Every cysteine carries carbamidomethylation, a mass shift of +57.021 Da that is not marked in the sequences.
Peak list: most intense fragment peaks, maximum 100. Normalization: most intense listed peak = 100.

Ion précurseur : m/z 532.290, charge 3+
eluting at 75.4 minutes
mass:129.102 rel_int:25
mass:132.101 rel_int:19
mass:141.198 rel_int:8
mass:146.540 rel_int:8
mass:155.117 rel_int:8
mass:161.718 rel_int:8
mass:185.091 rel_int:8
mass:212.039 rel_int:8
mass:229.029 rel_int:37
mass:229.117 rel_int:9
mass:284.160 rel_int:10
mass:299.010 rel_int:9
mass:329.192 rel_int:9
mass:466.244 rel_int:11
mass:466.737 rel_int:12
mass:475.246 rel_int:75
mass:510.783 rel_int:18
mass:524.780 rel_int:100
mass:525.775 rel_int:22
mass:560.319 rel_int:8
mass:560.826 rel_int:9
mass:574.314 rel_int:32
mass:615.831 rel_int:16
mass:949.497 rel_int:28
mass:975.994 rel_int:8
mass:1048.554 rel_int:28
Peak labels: 132.10 [y1] | 229.12 [y2-NH3] | 466.24 [b8-H2O++] | 466.74 [b8-NH3++] | 475.25 [b8++] | 524.78 [b9++] | 574.31 [b10++] | 615.83 [b11-H2O++] | 1048.55 [b9]
Ranking:
* KFRGPFTDVVTTNL, probability 90%
Molecular formula: C73H115N19O21
Calculated mass: 1593.8515 Da
Measured neutral mass: 1593.848 Da
Order not fixed by the main ion series: K1-D8, T11-N13

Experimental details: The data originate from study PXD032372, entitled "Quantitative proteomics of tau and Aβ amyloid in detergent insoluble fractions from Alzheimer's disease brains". Derived from Homo sapiens. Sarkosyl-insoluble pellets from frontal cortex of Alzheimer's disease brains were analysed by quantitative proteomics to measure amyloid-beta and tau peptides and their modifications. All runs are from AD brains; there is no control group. Sample conditions: material: frontal cortex; clinical group: Alzheimer's disease. The peptides result from digestion with Lys-N. MS2 spectra: HCD, acquired on Orbitrap Eclipse.